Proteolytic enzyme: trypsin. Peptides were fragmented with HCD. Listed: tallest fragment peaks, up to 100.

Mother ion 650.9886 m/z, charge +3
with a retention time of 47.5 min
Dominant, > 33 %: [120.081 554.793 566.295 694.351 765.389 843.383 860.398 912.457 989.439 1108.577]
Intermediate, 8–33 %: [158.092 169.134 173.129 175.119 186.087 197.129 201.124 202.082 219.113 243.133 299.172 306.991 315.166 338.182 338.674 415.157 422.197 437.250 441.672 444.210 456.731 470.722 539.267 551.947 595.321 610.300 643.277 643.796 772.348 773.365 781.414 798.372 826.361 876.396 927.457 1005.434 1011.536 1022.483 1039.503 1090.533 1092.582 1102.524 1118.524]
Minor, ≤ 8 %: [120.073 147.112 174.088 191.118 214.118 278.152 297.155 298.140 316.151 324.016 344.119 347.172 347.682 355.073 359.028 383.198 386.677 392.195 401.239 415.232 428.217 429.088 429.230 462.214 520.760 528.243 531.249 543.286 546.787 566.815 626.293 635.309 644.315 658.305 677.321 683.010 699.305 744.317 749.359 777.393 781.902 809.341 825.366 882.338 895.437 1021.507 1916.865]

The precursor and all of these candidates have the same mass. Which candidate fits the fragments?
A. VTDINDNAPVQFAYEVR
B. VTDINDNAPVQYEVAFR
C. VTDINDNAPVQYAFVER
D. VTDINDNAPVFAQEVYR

D, sequence VTDINDNAPVFAQEVYR.

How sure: near certain
Ions assigned:
912.457  y_7
843.383  b_8
765.389  y_6
694.351  y_5
120.081  immonium F
554.793  y_9^2
566.295  y_4
1108.577  y_9
437.250  y_3
1039.503  b_10
826.361  b_8-NH3
338.182  y_2
201.124  b_2
169.134  int(PV-CO)
456.731  y_7^2
1011.536  y_8
197.129  int(PV)
1022.483  b_10-NH3
772.348  b_7
219.113  int(FA)
173.129  a_2
175.119  y_1
186.087  int(NA)
338.674  y_5-H2O^2
415.157  int(NDNA)
158.092  y_1-NH3
444.210  int(TDIN)
383.198  y_6^2
677.321  y_5-NH3
316.151  b_3
401.239  a_4
895.437  y_7-NH3
658.305  b_6
825.366  b_8-H2O
191.118  int(FA-CO)
298.140  b_3-H2O
347.172  int(FAQ)
347.682  y_5^2
428.217  int(AQEV)
429.230  b_4
344.119  int(NDN)
415.232  int(APVF)